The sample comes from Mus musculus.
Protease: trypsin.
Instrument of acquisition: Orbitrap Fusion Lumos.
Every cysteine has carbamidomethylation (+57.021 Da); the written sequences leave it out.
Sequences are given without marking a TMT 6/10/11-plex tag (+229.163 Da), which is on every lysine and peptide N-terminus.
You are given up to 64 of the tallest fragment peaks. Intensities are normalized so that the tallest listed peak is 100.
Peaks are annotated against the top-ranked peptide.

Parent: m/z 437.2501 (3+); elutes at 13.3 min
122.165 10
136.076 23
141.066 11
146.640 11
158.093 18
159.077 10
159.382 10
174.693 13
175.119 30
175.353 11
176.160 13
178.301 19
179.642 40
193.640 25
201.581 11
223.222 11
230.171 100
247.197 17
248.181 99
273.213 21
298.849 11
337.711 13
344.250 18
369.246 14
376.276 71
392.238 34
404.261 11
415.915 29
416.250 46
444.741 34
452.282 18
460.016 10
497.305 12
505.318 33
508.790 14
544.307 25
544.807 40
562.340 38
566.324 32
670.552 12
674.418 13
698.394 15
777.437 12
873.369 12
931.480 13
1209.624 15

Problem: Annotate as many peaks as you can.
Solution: 376.276 is y1+ +K | 505.318 is y2+ +E | 562.340 is y3+ +G | 777.437 is y5+ +NT | 193.640 is b1++ +R | 415.915 is prec-CH4SO+++ | 230.171 is cleaved tag

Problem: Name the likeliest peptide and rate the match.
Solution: RM[Oxidation]NTGEK [very strong]

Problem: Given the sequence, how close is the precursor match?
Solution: The theoretical m/z is 437.2481, which gives an error of +4.5 ppm.

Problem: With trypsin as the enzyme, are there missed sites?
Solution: Missed cleavage count: 1; located after R1.

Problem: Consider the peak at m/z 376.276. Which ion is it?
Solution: m/z: 376.276 | Ion: y1+ | Description: the last residue (K), charge 1+

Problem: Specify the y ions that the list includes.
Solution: y1, y2, y3 and y5.